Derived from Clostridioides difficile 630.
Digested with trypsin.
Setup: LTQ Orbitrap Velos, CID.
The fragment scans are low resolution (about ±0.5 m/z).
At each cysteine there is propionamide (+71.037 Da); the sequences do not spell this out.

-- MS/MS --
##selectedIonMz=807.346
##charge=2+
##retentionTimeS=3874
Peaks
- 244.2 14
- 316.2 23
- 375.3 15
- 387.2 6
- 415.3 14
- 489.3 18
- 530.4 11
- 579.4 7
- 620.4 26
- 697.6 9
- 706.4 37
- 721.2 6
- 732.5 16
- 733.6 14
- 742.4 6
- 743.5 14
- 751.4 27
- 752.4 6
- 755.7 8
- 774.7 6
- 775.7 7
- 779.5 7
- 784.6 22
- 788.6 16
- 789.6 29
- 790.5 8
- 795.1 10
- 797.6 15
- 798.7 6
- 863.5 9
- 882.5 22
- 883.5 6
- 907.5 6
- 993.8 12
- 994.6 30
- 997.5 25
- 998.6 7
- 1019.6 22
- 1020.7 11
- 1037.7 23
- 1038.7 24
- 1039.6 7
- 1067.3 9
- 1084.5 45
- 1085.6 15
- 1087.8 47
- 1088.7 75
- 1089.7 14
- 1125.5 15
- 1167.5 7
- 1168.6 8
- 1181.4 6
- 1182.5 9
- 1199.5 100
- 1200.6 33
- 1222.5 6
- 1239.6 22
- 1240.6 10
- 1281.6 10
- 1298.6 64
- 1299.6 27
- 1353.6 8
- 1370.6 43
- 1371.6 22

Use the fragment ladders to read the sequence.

The precursor ion at m/z 807.346 carries charge 2+, so its neutral mass is 1612.677 Da.

Take water plus a proton (19.018) as the start and read the y series from the C-terminus:
y2 244.2: +225.2 = a mass that would fit K/Q + P
y3 375.3: +131.1 = M
y4 489.3: +114.0 = N
y5 620.4: +131.1 = M
y6 751.4: +131.0 = M
y7 882.5: +131.1 = M
y8 997.5: +115.0 = D
y9 1084.5: +87.0 = S
y10 1199.5: +115.0 = D
y11 1298.6: +99.1 = V
Whole peptide (MH+) minus the last y ion: 315.1 = a mass that would fit E + W

b-ion ladder, read starting at the N-terminus, from a single proton (1.007):
b 316.2: +315.2 = a mass that would fit E + W
b 415.3: +99.1 = V
b 530.4: +115.1 = D
b 732.5: +202.1 = a mass that would fit A + M, or D + S, or T + T
b 863.5: +131.0 = M
b 994.6: +131.1 = M
b 1125.5: +130.9 = M
b 1239.6: +114.1 = N
b 1370.6: +131.0 = M
Last b -> MH+ - H2O (whole peptide): 225.1 = a mass that would fit K/Q + P

So far the sequence reads [315.2]VDSDMMMNM[225.2], with masses in place of the unread parts.

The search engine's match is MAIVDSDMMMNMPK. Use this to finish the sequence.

- MAI: calculated 315.162, observed 315.2
- PK: calculated 225.148, observed 225.2
The whole peptide comes to 1612.679 Da, against 1612.677 measured.

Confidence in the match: 99%
Assigned peaks: y2 244.2 | b3 316.2 | y3 375.3 | a4 387.2 | b4 415.3 | y4 489.3 | b5 530.4 | y5 620.4 | y12++ 706.4 | b7 732.5 | y6 751.4 | y6 M+1 752.4 | b8 863.5 | y7 882.5 | y7 M+1 883.5 | b9 994.6 | y8 997.5 | y8 M+1 998.6 | y9 1084.5 | y9 M+1 1085.6 | b10 1125.5 | y10-NH3 1182.5 | y10 1199.5 | y10 M+1 1200.6 | b11-NH3 1222.5 | b11 1239.6 | b11 M+1 1240.6 | y11-NH3 1281.6 | y11 1298.6 | y11 M+1 1299.6 | b12-NH3 1353.6 | b12 1370.6 | b12 M+1 1371.6